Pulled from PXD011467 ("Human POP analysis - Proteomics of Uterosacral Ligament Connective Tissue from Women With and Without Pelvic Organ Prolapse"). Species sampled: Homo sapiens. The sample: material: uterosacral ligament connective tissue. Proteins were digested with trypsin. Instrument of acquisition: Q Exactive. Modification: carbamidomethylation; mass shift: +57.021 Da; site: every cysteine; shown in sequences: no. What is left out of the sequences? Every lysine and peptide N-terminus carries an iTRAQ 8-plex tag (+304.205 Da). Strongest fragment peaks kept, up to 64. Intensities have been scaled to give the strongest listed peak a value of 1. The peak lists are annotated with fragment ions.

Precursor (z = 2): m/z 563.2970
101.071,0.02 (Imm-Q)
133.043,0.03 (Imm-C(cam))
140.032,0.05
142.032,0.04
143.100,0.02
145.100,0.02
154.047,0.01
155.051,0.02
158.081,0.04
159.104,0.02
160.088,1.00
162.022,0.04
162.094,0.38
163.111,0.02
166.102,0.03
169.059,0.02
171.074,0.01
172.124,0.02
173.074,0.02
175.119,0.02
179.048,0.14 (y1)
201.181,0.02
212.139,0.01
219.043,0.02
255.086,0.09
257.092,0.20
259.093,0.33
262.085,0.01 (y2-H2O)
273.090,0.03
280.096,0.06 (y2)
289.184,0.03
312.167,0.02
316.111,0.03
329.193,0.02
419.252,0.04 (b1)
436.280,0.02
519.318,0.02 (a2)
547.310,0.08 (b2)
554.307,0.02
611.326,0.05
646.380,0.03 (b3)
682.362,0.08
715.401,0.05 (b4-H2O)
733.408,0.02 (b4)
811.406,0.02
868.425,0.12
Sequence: NQVSLTC - probable, 85%; or something unlisted - outside chance, 15%
PTMs: only the fixed ones
Monoisotopic mass: 1124.5803 Da
Intensity explained: 14%
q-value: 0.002
Cleavage: one end was not made by the enzyme